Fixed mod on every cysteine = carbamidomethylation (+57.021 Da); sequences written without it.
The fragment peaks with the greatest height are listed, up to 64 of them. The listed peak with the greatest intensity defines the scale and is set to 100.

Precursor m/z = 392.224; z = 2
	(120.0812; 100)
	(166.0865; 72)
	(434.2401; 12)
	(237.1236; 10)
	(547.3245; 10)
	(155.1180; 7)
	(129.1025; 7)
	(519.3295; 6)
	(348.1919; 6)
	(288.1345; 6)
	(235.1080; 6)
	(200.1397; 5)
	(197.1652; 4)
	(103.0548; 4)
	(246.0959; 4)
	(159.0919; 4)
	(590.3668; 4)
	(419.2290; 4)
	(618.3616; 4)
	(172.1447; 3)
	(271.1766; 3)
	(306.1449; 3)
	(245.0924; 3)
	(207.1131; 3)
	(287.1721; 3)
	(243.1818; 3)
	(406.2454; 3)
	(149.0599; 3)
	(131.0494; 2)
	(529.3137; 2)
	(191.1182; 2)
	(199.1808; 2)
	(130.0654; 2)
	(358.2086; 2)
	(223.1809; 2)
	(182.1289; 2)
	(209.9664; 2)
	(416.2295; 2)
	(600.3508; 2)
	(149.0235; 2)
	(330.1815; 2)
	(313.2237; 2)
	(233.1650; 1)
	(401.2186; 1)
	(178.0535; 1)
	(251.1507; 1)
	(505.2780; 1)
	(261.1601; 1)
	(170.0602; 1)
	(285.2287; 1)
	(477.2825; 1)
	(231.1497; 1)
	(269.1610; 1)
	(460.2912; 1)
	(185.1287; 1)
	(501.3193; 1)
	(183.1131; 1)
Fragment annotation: 166.0865 y1 | 237.1236 y2 | 200.1397 b2 | 287.1721 b3 | 434.2401 b4 | 547.3245 b5 | 618.3616 b6 | 182.1289 b2-H2O | 183.1131 b2-NH3 | 269.1610 b3-H2O | 416.2295 b4-H2O | 529.3137 b5-H2O | 600.3508 b6-H2O | 172.1447 a2 | 406.2454 a4 | 519.3295 a5 | 590.3668 a6 | 185.1287 LA internal | 207.1131 SF-CO internal | 233.1650 FL-CO internal | 235.1080 SF internal | 261.1601 FL internal | 288.1345 ASF-H2O internal | 306.1449 ASF internal | 330.1815 SFL-H2O internal | 348.1919 SFL internal | 419.2290 ASFL internal | 120.0812 immonium F
Top hit: KASFLAF
Estimated probability: 0.99
Mods: none | Cleavages seen: 5 of 6

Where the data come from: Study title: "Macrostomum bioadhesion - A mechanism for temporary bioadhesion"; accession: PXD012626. The sample under study is from Macrostomum lignano. Sample details: strain: DV1; material: tail tissue; extract: deglycosylated. Digest: Lys-N. Acquisition details: instrument Q Exactive, fragmentation HCD.